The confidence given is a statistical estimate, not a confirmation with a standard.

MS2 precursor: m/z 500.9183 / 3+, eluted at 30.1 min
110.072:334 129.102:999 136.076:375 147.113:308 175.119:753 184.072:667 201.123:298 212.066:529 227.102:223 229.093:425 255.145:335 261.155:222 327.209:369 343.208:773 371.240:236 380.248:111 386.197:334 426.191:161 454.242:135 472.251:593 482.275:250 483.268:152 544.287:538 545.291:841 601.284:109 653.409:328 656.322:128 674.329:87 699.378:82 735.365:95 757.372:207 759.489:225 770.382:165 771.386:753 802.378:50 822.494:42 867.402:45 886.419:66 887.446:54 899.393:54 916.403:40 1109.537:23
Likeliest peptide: LSAQSNSNNIEPAR (confident)
Elemental formula: C60H101N21O24; Error: +0.2 ppm; Explained intensity: 22%; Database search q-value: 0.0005; Organism: Mus musculus; Neutral mass: 1499.733 Da
Peak labels:
175.119	y1+
201.123	b2+
343.208	y3+
454.242	y4-H2O+
472.251	y4+
699.378	y6+
899.393	b9-NH3+
916.403	b9+

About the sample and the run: The sample is from Mus musculus. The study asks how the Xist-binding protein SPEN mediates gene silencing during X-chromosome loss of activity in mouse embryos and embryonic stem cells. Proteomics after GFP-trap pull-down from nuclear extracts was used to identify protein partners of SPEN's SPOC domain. The sample: material: nuclear extract; extract: GFP-trap immunoprecipitate. The proteins had been digested by trypsin. Spectra were recorded on Q Exactive HF-X using HCD fragmentation.